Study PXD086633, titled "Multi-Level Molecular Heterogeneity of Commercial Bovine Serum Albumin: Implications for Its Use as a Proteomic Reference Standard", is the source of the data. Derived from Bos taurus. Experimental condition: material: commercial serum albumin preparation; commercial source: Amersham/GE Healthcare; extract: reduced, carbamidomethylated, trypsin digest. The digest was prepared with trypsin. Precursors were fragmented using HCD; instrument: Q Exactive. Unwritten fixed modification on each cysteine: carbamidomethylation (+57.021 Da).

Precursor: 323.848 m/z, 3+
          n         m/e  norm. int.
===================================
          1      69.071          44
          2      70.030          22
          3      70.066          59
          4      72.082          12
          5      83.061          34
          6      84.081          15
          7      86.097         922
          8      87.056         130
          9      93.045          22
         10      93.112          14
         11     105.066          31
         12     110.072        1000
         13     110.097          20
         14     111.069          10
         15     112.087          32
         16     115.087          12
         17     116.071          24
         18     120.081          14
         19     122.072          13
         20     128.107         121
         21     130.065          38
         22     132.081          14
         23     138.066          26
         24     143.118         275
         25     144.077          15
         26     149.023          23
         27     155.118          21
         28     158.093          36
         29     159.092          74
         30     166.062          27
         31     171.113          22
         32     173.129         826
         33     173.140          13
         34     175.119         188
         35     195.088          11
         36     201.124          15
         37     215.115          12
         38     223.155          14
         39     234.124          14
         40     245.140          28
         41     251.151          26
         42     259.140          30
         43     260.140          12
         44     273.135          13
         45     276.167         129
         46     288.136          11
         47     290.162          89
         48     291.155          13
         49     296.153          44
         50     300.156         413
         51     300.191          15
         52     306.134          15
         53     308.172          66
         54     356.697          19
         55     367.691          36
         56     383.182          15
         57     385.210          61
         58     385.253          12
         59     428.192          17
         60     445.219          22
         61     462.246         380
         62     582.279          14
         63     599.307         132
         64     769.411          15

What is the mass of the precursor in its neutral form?
It comes to 968.522 Da, via (m/z − 1.00728) × 3.

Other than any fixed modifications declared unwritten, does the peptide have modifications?
No modifications to list.

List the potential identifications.
SIGLHWTR (high, 99%)

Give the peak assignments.
* 110.07 = immonium H
* 86.10 = immonium L/I
* 173.13 = a2
* 300.16 = y4^2
* 462.25 = y3
* 143.12 = internal IG-28
* 175.12 = y1
* 599.31 = y4
* 276.17 = y2
* 159.09 = immonium W
* 308.17 = internal GLH
* 385.21 = y6^2
* 158.09 = y1-17
* 112.09 = immonium R-17
* 259.14 = y2-17
* 251.15 = internal LH
* 171.11 = internal IG
* 445.22 = y3-17
* 356.70 = y5^2
* 769.41 = y6
* 201.12 = b2
* 582.28 = y4-17
* 223.16 = internal LH-28
* 260.14 = internal WT-28
* 288.14 = internal WT

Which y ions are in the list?
y1, y2, y3, y4, y5 and y6.